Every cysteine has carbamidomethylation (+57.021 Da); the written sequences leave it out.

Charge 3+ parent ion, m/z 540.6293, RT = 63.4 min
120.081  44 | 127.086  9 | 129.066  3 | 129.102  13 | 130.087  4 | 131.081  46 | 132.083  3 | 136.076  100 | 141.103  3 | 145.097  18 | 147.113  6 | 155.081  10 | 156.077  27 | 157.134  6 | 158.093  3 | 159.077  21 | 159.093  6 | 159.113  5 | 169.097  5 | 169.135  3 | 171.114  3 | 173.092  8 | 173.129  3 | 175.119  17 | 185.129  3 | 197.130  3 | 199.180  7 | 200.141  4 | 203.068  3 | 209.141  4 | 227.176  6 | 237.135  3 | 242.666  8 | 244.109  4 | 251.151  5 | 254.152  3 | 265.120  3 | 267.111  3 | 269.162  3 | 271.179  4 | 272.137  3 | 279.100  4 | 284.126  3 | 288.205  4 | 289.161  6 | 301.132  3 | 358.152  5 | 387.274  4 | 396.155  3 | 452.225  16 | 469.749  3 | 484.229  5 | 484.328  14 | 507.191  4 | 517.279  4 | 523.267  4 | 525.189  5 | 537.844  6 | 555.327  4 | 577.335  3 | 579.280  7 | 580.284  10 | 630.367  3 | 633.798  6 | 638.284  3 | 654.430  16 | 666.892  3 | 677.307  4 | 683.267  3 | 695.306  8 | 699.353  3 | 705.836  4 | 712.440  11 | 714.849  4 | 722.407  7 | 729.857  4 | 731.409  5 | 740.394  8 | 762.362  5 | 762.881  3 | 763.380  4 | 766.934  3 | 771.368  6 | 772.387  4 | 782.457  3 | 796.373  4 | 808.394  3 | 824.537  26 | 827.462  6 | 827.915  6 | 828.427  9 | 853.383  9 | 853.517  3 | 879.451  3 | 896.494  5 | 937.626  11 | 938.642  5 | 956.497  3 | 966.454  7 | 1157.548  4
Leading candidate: SAEEQ(+0.98)HLGILGPVLR (prob. 98%)
Chemical formula: C71H118N20O23; Theoretical neutral mass: 1618.8679 Da; Precursor mass error: -1.1 ppm; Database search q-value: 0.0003; Source protein: Hephaestin (cp, A0A8C4EIT7); Protein positions: 446-460; Measured neutral mass: 1618.866 Da; Order not fixed by the main ion series: E4-Q5
Fragment annotation: a2 at 131.081, y8 at 824.537, b2 at 159.077, y1 at 175.119, y6 at 654.430, y4 at 484.328, y9 at 937.626, b8 at 853.383, y4^2 at 242.666, y13-18^2 at 722.407, b9 at 966.454, y10^2 at 537.844, y13^2 at 731.409, y2 at 288.205, y3 at 387.274, y5^2 at 271.179, GPV internal at 254.152, y1-17 at 158.093, y12^2 at 666.892, y14^2 at 766.934, EQ(+0.98)H internal at 396.155, a2+i at 132.083, b6 at 683.267

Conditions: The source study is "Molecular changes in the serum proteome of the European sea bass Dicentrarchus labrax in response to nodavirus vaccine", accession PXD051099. The sample was obtained from Dicentrarchus labrax. Conditions of this sample: material: blood serum. Proteins were digested with trypsin. Which instrument? Orbitrap Exploris 480.